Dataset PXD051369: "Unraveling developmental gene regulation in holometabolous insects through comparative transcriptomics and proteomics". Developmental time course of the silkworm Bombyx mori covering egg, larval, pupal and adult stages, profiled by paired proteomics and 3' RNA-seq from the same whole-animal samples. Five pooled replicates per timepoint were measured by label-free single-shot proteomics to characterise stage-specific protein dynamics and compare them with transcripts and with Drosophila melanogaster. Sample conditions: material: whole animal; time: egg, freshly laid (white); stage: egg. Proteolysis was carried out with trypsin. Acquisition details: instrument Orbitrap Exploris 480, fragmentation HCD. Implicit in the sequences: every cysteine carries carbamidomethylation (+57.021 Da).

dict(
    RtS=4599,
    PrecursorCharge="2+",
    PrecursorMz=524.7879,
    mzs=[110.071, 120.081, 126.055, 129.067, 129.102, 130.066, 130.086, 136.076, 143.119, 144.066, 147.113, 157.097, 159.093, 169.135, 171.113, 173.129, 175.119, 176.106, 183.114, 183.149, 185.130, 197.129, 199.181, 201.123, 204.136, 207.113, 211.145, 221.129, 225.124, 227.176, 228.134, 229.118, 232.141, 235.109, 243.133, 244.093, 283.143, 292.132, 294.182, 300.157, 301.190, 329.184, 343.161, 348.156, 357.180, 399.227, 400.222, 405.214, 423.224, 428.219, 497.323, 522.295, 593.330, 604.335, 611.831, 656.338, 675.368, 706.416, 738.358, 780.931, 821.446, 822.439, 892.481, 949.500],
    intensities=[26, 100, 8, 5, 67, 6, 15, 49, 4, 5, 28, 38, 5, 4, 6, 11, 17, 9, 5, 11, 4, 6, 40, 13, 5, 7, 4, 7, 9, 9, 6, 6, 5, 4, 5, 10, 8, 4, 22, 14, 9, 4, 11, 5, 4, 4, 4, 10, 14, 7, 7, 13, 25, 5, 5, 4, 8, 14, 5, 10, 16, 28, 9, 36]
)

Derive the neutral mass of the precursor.
By the relation M = (m/z − 1.00728) × 2, M is 1047.561 Da.

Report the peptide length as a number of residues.
It has 10 residues.

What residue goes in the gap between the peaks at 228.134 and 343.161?
The peaks are 115.027 apart, matching aspartate (D) with residue mass 115.027.

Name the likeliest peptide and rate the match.
1. VGADIAVEFK | 99%

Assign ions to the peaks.
imm F = 120.08, int. GA = 129.07, a2+ = 129.10, y1-NH3+ = 130.09, int. AV-CO = 143.12, y1+ = 147.11, b2+ = 157.10, int. AV = 171.11, int. IA = 185.13, int. DI-CO = 201.12, b3+ = 228.13, int. DI = 229.12, int. GAD = 244.09, y2+ = 294.18, int. ADI = 300.16, b4+ = 343.16, int. GADI = 357.18, int. DIAV = 399.23, y3-H2O+ = 405.21, y3+ = 423.22, y4+ = 522.30, y5+ = 593.33, y6+ = 706.42, y7+ = 821.45, y8+ = 892.48, y9+ = 949.50

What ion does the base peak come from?
For m/z 120.081, the assignment is imm F: the immonium ion of phenylalanine.

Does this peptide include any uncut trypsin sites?
None present.